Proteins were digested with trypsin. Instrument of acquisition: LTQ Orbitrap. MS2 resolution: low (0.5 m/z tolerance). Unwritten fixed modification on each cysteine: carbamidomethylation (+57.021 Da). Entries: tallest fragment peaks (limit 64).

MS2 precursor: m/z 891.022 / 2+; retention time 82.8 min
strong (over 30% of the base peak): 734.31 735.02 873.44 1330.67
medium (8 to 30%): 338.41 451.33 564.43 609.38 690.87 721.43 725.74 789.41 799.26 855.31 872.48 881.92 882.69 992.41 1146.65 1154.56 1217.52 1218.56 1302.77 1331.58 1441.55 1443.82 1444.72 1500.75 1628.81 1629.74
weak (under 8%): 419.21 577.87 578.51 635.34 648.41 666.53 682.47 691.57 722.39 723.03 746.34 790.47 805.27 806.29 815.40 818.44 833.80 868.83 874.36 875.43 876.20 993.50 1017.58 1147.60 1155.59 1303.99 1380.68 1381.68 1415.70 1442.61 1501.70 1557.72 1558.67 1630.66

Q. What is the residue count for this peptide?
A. It contains 17 residues.

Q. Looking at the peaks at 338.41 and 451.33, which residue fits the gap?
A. The gap equals 112.92 and corresponds to leucine or isoleucine (L/I), which has a residue mass of 113.08.

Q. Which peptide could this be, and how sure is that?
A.
  ALESPER(+6)PFLAILGGAK(+6) (0.99)

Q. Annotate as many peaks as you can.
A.
734.31	y14++
1330.67	b12+
1443.82	b13+
1444.72	b13+ 13C
1217.52	b11+
1331.58	b12+ 13C
1154.56	y11+
451.33	y5+
992.41	y10+
690.87	y13++
1218.56	b11+ 13C
881.92	parent-H2O++
789.41	b7+
1628.81	b16+
1500.75	b14+
1302.77	a12+
609.38	b11++ or b6-H2O+
338.41	y4+
855.31	y16++
1146.65	b10+
799.26	y15++
1629.74	b16+ 13C
564.43	y6+
1557.72	b15+
577.87	y11++
1501.70	b14+ 13C
790.47	b7+ 13C
1415.70	a13+
1155.59	y11+ 13C
1380.68	y13+
635.34	y7+
1147.60	b10+ 13C
993.50	y10+ 13C
1381.68	y13+ 13C
1558.67	b15+ 13C